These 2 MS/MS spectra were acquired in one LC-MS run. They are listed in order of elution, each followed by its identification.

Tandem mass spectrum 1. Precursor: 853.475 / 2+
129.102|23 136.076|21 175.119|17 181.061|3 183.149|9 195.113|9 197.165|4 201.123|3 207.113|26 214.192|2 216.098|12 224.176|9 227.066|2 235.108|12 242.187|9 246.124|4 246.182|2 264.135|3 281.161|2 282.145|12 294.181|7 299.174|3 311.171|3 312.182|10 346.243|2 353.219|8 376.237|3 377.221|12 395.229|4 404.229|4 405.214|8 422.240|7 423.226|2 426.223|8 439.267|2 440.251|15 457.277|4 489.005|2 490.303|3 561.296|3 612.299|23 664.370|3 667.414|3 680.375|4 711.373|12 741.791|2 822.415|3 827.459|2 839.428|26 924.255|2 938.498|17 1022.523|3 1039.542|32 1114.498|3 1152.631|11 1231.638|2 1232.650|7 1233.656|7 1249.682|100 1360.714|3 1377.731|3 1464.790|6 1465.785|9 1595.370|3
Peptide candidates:
1) KLSQPITVQVWNHR 99%
Modified residues: none; Calculated mass: 1704.9424 Da; Cleavages seen: 12 of 13
Ions assigned:
175.12 y1 +R
312.18 y2 +H
426.22 y3 +N
612.30 y4 +W
711.37 y5 +V
839.43 y6 +Q
938.50 y7 +V
1039.54 y8 +T
1152.63 y9 +I
1249.68 y10 +P
1377.73 y11 +Q
1464.79 y12 +S
242.19 b2 +KL
457.28 b4 +SQ
667.41 b6 +PI
1022.52 y8-NH3
1232.65 y10-NH3
1360.71 y11-NH3
680.38 y11-H2O++
224.18 b2-H2O
439.27 b4-H2O
440.25 b4-NH3
214.19 a2
201.12 LS internal
216.10 SQ internal
1233.66 y10-NH3 iso1
1465.79 y12 iso1

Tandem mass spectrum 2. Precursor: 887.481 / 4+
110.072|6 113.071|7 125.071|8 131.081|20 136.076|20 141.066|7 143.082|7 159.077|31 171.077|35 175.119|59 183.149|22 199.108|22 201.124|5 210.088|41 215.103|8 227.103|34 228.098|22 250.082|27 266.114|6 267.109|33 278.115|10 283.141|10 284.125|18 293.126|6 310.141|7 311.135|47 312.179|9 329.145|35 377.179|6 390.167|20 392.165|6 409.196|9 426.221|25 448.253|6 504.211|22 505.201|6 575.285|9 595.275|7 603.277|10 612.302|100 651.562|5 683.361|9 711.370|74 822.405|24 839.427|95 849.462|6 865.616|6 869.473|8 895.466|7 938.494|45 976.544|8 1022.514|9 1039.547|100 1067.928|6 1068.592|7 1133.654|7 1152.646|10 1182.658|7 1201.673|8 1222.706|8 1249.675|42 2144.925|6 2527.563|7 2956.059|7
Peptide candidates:
1) GTSTPEYNVKGIFYRKKLSQPITVQVWNHR 90%
Modified residues: none; Calculated mass: 3545.8896 Da; Cleavages seen: 10 of 29
Ions assigned:
175.12 y1 +R
312.18 y2 +H
426.22 y3 +N
612.30 y4 +W
711.37 y5 +V
839.43 y6 +Q
938.49 y7 +V
1039.55 y8 +T
1249.68 y10 +PI
159.08 b2 +GT
409.20 y3-NH3
595.28 y4-NH3
822.41 y6-NH3
1022.51 y8-NH3
1068.59 y17-NH3++
141.07 b2-H2O
228.10 b3-H2O
329.15 b4-H2O
131.08 a2
199.11 TP internal
201.12 LS internal
227.10 PE internal
278.12 YN internal
390.17 PEY internal
504.21 PEYN internal
603.28 PEYNV internal
110.07 Imm-H
136.08 Imm-Y

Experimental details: The analysed material came from Homo sapiens. For digestion, trypsin was used. Fragmented using HCD.